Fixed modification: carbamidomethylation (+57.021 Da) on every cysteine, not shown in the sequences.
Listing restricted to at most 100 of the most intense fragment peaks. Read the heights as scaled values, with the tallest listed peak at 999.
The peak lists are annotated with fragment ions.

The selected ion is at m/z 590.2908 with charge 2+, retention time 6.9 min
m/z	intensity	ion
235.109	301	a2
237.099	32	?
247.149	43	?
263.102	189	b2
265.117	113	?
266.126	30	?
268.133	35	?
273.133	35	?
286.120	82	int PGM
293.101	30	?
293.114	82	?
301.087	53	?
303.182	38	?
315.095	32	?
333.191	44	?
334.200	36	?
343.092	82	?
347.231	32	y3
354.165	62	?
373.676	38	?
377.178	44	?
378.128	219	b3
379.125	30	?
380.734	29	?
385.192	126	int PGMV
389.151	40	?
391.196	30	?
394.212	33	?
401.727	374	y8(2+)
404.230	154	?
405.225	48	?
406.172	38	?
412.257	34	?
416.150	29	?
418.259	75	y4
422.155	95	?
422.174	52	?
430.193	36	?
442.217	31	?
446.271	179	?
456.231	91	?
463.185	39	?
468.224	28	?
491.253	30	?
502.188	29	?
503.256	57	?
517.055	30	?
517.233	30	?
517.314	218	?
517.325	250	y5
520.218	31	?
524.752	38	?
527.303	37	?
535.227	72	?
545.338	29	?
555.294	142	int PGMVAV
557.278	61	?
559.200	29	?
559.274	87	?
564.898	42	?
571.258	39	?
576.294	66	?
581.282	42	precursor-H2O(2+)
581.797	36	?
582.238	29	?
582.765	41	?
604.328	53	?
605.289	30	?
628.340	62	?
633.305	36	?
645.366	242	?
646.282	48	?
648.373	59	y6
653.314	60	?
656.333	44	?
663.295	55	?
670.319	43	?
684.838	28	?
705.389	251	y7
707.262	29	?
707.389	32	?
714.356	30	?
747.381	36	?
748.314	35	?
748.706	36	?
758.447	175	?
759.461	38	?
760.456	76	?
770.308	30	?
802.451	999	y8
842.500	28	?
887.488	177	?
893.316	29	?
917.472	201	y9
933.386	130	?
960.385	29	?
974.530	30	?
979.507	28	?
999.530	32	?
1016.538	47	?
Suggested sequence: DFDPGMVAVTK
Estimated confidence: 0.99
Formula: C52H82N12O17S; Monoisotopic mass: 1178.5642 Da; Error: +2.4 ppm; Share of listed intensity explained: 42%; Bond coverage: 7 of 10; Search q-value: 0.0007; From protein: Copper amine oxidase-like domain-containing protein (Cthe_1912, A3DGQ2); Measured neutral mass: 1178.567 Da; Order not fixed by the main ion series: D1-F2, V9-K11
Probably co-isolated: YEELQITAGR, 2+, precursor 590.30. Ions: b2 = 293.114, b3 = 422.155, y6 = 645.366, b5 = 663.295, y7 = 758.447, y8 = 887.488, y9 = 1016.538

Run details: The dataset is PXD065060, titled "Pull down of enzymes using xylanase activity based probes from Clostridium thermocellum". The sample was taken from Acetivibrio thermocellus DSM 2360. Recorded for this sample: strain: DSM 2360; material: secretome; medium: MTC medium with cellobiose. Peptides were produced with trypsin as the protease. MS used: timsTOF HT.